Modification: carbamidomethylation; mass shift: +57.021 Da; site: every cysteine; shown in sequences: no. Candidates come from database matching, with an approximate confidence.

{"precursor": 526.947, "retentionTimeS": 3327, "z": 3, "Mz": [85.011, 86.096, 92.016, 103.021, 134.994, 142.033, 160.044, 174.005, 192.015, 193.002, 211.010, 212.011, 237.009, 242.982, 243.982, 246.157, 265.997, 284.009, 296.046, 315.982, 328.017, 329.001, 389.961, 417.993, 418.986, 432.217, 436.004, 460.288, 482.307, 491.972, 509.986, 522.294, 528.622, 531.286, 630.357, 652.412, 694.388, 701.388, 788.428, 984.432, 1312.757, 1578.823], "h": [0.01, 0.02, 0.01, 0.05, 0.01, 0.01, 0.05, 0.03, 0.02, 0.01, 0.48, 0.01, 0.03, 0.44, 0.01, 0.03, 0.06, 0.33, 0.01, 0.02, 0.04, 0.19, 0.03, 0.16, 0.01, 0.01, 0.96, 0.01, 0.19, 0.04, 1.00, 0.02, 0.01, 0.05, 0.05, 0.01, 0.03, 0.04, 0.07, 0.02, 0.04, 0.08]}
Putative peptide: EAPAAGGATGGSGIPPIR (tentative, 60%)
Measured neutral mass: 1577.819 Da
Explained peaks: 86.096 imm L/I, 482.307 y4, 652.412 y6, 984.432 b13, 1578.823 p

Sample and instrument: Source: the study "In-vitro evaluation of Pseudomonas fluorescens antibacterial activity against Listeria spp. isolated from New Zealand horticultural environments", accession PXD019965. Biological source: Pseudomonas fluorescens. Conditions of this sample: material: cells; medium: BHI broth; time: 24 h growth; extract: whole-cell lysate, tryptic digest. The digestion used trypsin. Analysis was carried out on TripleTOF 6600.